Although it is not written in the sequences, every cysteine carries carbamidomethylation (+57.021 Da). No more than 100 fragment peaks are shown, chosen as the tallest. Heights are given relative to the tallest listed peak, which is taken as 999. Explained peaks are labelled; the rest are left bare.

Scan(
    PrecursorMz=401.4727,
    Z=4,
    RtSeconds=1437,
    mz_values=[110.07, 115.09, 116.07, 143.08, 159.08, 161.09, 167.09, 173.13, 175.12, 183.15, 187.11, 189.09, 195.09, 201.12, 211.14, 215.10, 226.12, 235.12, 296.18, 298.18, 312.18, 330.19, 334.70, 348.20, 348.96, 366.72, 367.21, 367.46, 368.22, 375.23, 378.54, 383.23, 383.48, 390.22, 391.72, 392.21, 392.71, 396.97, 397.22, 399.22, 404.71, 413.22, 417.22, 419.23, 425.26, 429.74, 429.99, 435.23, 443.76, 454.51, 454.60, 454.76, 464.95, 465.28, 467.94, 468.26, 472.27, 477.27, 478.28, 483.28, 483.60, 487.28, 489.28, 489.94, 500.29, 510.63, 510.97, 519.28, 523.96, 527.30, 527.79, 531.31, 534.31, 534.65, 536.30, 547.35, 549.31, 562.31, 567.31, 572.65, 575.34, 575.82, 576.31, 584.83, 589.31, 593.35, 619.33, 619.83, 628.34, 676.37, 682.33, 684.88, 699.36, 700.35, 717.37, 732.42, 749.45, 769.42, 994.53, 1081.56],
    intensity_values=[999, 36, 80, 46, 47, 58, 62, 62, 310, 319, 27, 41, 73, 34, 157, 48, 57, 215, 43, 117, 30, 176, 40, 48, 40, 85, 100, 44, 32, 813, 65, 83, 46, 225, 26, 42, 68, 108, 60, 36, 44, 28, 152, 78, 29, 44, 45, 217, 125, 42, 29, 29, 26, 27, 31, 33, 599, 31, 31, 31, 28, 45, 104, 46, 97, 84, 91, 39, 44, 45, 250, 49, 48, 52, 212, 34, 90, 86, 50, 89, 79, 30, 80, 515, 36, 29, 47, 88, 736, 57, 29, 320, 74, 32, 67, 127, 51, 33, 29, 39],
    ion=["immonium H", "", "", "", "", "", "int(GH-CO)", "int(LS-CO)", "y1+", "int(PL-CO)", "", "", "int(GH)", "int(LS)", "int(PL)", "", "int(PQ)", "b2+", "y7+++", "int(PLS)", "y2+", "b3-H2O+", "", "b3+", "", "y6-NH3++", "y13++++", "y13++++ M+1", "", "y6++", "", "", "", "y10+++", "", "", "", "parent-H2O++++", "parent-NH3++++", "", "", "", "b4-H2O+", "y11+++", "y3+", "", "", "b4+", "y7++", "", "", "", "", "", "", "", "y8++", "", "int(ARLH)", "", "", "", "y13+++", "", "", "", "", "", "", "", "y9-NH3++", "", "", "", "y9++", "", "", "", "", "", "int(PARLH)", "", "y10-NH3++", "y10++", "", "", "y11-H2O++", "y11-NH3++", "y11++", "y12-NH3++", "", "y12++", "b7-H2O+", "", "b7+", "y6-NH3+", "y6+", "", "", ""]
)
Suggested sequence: HPLSPQGHPARLHR - almost certain
Chemical formula: C70H111N27O17 | Intensity explained: 76% | Protein's organism: Homo sapiens | Observed mass: 1601.862 Da | Residues whose order the peaks leave open: P9-R11

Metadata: Organism: Homo sapiens. The technique used to fragment the peptides was HCD.